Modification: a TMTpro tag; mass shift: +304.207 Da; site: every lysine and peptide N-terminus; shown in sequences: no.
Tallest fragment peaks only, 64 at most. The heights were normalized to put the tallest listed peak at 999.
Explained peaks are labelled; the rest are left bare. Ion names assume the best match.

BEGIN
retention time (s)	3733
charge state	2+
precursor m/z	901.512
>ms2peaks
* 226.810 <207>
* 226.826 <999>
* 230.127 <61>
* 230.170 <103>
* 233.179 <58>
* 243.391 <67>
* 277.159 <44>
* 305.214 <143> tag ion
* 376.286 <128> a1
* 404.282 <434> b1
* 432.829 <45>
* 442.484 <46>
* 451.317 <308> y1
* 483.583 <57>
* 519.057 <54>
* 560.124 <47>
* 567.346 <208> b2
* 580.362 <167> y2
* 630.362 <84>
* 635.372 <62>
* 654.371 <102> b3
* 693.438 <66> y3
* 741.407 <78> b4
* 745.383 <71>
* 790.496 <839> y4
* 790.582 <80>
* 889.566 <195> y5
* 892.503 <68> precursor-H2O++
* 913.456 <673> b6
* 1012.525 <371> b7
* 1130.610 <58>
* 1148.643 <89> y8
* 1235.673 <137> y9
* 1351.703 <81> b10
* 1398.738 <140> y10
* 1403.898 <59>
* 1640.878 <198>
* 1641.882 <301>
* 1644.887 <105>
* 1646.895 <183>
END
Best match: VYSSGDVPLEK (0.99)
Formula: C69[13C]14H134N14[15N]4O25
Calculated mass: 1801.0119 Da
Bond coverage: 9 of 10
Observed mass: 1801.009 Da
Residues the ladder does not order: G5-D6

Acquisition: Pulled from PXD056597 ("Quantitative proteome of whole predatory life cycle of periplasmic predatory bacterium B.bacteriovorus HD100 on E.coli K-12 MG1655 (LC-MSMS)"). The sample originates from Bdellovibrio bacteriovorus HD100. Sample conditions: strain: HD100 and K-12 MG1655; material: cell pellet; genotype: wild type; medium: Ca/HEPES buffer. Proteins were proteolysed with trypsin. Acquired on Orbitrap Fusion Lumos.